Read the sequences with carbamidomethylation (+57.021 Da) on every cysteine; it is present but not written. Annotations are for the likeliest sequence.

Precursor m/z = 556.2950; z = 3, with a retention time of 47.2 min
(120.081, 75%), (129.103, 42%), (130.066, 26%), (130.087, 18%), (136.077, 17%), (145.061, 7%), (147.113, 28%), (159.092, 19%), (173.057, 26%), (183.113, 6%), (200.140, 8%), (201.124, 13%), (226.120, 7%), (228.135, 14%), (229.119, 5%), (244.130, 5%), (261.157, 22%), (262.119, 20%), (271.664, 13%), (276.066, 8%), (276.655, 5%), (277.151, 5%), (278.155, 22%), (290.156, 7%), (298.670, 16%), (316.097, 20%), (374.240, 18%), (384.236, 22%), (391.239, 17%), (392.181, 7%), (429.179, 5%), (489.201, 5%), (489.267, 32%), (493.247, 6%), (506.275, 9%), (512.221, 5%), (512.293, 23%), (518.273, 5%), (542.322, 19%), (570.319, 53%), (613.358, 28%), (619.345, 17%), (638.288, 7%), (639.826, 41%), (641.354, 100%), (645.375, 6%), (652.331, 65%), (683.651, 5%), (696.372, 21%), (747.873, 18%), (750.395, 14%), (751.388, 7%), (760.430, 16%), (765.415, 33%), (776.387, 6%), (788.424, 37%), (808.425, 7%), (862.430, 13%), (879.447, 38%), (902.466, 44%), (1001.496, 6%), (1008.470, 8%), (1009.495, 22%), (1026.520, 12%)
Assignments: imm(F) 120.081 | y1-H2O 129.103 | y1-NH3 130.087 | imm(Y) 136.077 | y1 147.113 | imm(W) 159.092 | LN-CO internal 200.140 | DL-CO internal 201.124 | LN internal 228.135 | DL internal 229.119 | y2-NH3 244.130 | y2 261.157 | FN internal 262.119 | b4-H2O++ 276.655 | b4-NH3++ 277.151 | y3 374.240 | b3 384.236 | LYD internal 392.181 | y4 489.267 | a4 542.322 | b4 570.319 | a5 613.358 | b5 641.354 | y5 652.331 | a6 760.430 | y6 765.415 | b6 788.424 | y7-NH3 862.430 | b7 902.466 | y8-NH3 1009.495 | y8 1026.520
Putative IDs: {"RLNWAFNLYDLNK": "very high, 99%"}
Calculated monoisotopic mass: 1665.8627 Da
Intensity explained: 65%
Backbone bonds with an ion: 10 of 12
Observed mass: 1665.863 Da

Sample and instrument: Source organism: Homo sapiens. Fragmentation by HCD.